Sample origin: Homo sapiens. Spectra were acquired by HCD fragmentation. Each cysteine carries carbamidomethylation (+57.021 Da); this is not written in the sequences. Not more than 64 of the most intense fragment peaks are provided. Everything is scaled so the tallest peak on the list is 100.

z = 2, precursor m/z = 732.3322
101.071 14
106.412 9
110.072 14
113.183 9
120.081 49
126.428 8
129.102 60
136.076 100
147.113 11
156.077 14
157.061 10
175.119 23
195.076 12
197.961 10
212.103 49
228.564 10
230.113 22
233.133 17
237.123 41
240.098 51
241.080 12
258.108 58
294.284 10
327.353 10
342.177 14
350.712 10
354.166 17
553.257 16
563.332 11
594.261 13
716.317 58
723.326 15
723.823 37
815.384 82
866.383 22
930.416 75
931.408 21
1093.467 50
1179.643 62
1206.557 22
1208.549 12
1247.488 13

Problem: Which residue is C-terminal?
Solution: Arginine (R)

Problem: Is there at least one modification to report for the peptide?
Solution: No, nothing to report.

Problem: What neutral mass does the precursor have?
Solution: 1462.650 Da, obtained as 2 × (m/z − 1.00728).

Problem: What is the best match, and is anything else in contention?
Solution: QELYDVYCFAR
Match confidence: 99%

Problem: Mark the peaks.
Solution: 175.119 y1, 553.257 y4, 716.317 y5, 815.384 y6, 930.416 y7, 1093.467 y8, 1206.557 y9, 258.108 b2, 240.098 b2-18, 241.080 b2-17, 354.166 b3-17, 101.071 a1, 230.113 a2, 723.326 p-18^2, 723.823 p-17^2, 120.081 imm. F, 136.076 imm. Y

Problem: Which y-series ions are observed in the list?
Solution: y1, y4, y5, y6, y7, y8 and y9.

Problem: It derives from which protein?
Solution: Neurocan core protein (NCAN, O14594), residues 246 to 256.